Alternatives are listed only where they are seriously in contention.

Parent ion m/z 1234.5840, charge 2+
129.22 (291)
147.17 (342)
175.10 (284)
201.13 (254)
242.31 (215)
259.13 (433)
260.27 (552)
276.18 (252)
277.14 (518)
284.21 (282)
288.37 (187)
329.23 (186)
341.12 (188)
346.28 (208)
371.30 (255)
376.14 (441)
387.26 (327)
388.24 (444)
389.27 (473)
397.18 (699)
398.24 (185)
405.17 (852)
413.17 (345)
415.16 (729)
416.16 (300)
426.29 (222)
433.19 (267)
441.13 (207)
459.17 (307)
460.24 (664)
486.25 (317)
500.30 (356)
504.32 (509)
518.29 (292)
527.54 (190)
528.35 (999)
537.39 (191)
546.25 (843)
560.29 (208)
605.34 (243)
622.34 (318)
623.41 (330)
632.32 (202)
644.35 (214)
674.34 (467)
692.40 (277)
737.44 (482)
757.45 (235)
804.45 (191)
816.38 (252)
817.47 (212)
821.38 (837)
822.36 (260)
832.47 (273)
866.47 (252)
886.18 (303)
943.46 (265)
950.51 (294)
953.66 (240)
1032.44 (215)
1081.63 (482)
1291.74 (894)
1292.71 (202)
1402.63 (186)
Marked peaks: y1 at 147.17 | y2 at 260.27 | y3 at 389.27 | y4 at 460.24 | y5 at 623.41 | y6 at 737.44 | y7 at 866.47 | y9 at 1081.63 | y11 at 1291.74 | b2 at 259.13 | b3 at 346.28 | b4 at 433.19 | b5 at 546.25 | b6 at 674.34 | b7 at 821.38 | b8 at 950.51 | y1-H2O at 129.22 | y3-H2O at 371.30 | y5-H2O at 605.34 | y12-NH3 at 1402.63 | b3-NH3 at 329.23 | b4-H2O at 415.16 | b5-H2O at 528.35 | b7-NH3 at 804.45 | b9-NH3 at 1032.44 | a5 at 518.29 | b7 iso1 at 822.36 | y11 iso1 at 1292.71
Rank 1: (pyro)-QFSSLQM(ox)EVQPLSQENYAELK
Estimated confidence: 99%
Mods: cyclisation to pyroglutamate on the N-terminus and oxidation on M7 | Error: -1.7 ppm | Explained intensity: 52% | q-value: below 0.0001 | Precursor neutral mass: 2467.153 Da | Order not shown by the fragments: Q1-F2, V9-Q10, P11-L12, S13-Q14

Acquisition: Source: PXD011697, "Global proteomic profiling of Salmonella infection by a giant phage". The sample: organism: Salmonella enterica serovar Typhimurium; material: cells; medium: M9CA medium with glucose. Proteins were digested with trypsin. The experiment used Orbitrap Fusion Lumos as its mass spectrometer. Fragment masses are of low resolution, good to about 0.5 m/z.